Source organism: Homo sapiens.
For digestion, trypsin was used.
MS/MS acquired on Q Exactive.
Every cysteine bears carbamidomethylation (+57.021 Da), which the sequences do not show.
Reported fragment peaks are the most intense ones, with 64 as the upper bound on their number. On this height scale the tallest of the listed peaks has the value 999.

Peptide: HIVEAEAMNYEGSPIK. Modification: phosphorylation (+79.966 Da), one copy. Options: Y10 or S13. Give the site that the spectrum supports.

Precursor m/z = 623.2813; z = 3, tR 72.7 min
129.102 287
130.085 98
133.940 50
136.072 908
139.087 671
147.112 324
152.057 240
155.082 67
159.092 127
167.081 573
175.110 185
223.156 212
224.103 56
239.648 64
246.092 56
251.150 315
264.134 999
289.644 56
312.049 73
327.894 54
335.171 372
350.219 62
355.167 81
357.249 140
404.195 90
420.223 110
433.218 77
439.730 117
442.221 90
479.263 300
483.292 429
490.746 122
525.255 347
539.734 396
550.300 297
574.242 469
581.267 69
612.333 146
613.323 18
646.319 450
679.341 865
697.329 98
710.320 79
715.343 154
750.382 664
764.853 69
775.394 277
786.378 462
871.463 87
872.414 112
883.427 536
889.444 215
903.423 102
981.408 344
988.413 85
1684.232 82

Modification at S13 explains y5 at 581.267 and y6 at 710.320; modification at Y10 does not. S13 is the modified position, so the peptide reads HIVEAEAMNYEGS(+79.97)PIK.

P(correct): 99%
Matched peaks: 129.102 is y1-H2O, 130.085 is y1-NH3, 147.112 is y1, 223.156 is a2, 251.150 is b2, 350.219 is b3, 357.249 is y3, 479.263 is b4, 483.292 is y5-H3PO4, 550.300 is b5, 581.267 is y5, 612.333 is y6-H3PO4, 679.341 is b6, 710.320 is y6, 750.382 is b7, 775.394 is y7-H3PO4, 889.444 is y8-H3PO4